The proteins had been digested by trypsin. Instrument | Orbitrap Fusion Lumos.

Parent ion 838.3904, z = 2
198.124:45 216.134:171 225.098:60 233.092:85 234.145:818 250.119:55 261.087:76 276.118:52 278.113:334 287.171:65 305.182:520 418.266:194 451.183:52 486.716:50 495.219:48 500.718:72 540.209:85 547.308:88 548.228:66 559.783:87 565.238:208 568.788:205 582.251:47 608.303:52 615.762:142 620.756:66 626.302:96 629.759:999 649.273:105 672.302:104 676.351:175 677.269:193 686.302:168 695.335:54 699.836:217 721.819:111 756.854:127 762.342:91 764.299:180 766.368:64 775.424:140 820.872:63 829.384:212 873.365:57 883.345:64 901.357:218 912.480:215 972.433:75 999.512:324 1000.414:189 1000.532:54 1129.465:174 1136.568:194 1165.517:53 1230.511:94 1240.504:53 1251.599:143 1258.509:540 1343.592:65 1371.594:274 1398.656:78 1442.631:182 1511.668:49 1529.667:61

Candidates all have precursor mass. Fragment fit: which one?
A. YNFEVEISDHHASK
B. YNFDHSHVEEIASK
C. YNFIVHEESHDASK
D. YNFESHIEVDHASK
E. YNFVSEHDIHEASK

Answer: B
A count of matched b and y ions gives 13 for A, 31 for B, 13 for C, 13 for D and 13 for E.

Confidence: 99%
Identified fragments:
234.15,y2
305.18,y3
418.27,y4
547.31,y5
676.35,y6
775.42,y7
912.48,y8
999.51,y9
1136.57,y10
568.79,y10 2+
1251.60,y11
626.30,y11 2+
1398.66,y12
699.84,y12 2+
756.85,y13 2+
278.11,b2
540.21,b4
677.27,b5
764.30,b6
901.36,b7
451.18,b7 2+
500.72,b8 2+
1129.47,b9
565.24,b9 2+
1258.51,b10
629.76,b10 2+
1371.59,b11
686.30,b11 2+
1442.63,b12
721.82,b12 2+
1529.67,b13
216.13,y2-H2O
287.17,y3-H2O
559.78,y10-H2O 2+
261.09,b2-NH3
883.35,b7-H2O
1240.50,b10-H2O
620.76,b10-H2O 2+
250.12,a2
649.27,a5
873.37,a7
1230.51,a10
1343.59,a11
829.38,precursor-H2O 2+
225.10,HS internal
495.22,HVEE internal